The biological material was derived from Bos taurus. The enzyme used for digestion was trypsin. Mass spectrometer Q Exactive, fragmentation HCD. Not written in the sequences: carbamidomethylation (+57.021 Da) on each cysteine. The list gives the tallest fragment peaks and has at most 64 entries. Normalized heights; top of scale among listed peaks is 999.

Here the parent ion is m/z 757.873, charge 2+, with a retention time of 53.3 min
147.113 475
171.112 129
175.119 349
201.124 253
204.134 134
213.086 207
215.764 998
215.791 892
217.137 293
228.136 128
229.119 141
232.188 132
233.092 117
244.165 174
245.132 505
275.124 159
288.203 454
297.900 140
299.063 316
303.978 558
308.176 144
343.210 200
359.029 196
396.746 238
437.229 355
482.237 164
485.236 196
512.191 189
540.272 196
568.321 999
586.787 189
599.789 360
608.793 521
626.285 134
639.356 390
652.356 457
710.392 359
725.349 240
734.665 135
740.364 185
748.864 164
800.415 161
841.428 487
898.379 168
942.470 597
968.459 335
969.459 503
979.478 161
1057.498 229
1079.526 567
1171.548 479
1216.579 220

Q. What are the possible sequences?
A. MLVNSEMAAPGAPAR (prob. 99%)

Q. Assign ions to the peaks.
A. y6 (568.321) | b2 (245.132) | y9 (841.428) | y12 (1171.548) | y7 (639.356) | y8 (710.392) | y1 (175.119) | a2 (217.137) | y11 (1057.498) | y3 (343.210) | p-H2O++ (748.864)

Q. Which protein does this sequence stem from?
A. Melanoma-associated antigen D4 (MAGED4, A6QLI5), residues 174 to 188 (not unique: other genes encoding it, 1).

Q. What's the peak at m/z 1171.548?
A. m/z 1171.548 is assigned as y12, that is, the last 12 residues (NSEMAAPGAPAR), charge 1+.

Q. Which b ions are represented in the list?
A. b2.

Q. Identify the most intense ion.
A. Ion y6 is the peak at m/z 568.321: the last 6 residues (PGAPAR), charge 1+.